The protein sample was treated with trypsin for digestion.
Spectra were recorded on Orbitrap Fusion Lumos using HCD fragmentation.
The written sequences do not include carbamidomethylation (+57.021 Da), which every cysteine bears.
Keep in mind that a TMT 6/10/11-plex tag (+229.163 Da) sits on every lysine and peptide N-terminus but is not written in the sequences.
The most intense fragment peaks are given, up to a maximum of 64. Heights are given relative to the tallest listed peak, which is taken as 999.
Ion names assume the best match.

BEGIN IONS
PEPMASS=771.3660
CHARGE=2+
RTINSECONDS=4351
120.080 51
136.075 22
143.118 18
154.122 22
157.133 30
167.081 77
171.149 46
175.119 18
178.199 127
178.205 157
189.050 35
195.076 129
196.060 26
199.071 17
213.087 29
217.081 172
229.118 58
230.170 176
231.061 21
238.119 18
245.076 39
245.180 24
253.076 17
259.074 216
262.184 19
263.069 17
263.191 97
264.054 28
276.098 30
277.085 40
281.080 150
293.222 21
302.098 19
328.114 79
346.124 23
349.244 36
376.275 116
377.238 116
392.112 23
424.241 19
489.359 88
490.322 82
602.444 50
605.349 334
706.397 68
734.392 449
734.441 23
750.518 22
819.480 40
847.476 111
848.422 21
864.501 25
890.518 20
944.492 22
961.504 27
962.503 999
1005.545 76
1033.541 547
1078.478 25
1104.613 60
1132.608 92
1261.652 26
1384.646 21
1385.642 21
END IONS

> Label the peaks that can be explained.
281.080	y2+ +M[Oxidation]D
377.238	b1+ +F
490.322	b2+ +L
605.349	b3+ +D
734.392	b4+ +E
847.476	b5+ +L
962.503	b6+ +D
1033.541	b7+ +A
1132.608	b8+ +V
1261.652	b9+ +E
217.081	y2-CH4SO+
263.069	y2-H2O+
346.124	y3-CH4SO+
392.112	y3-H2O+
944.492	b6-H2O+
349.244	a1+
706.397	a4+
819.480	a5+
1005.545	a7+
1104.613	a8+
229.118	int. LD
245.076	int. DE
259.074	int. EM[Oxidation]-H2O
277.085	int. EM[Oxidation]
120.080	F immonium
230.170	whole tag

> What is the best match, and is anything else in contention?
FLDELDAVEM[Oxidation]D
Confidence in the match: 99%

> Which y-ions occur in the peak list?
y2.

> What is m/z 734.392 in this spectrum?
Ion b4+ is the peak at m/z 734.392: the first 4 residues (FLDE), charge 1+.